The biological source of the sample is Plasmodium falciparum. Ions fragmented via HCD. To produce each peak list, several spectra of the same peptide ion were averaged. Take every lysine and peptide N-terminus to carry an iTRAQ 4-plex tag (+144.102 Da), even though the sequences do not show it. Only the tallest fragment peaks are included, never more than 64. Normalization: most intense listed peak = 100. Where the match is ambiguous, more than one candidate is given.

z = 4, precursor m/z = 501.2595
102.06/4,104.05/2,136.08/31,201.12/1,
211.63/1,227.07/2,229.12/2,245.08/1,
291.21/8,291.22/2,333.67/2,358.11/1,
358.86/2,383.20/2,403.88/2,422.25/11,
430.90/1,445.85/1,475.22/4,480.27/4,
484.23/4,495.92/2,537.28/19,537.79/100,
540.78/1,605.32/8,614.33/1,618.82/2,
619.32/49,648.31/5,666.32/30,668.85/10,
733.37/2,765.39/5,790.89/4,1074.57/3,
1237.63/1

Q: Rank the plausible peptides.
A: KEELGNDYVEDMK (very strong)

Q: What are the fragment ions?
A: immonium E (102.06), immonium M (104.05), immonium Y (136.08), internal VE-CO (201.12), y2^2 (211.63), internal ED-H2O (227.07), internal VE (229.12), internal ED (245.08), y1 (291.21), y4^2 (333.67), y5^2 (383.20), y2 (422.25), b6^2 (480.27), y3 (537.28), b7^2 (537.79), b8^2 (619.32), y4-H2O (648.31), y4 (666.32), b9^2 (668.85), b10^2 (733.37), y5 (765.39), b11^2 (790.89), b7 (1074.57), b8 (1237.63)

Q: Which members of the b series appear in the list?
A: b6, b7, b8, b9, b10 and b11.

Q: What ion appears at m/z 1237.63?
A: The ion observed at m/z 1237.63 is b8. It represents the first 8 residues (KEELGNDY), charge 1+.

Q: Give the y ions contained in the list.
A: y1, y2, y3, y4 and y5.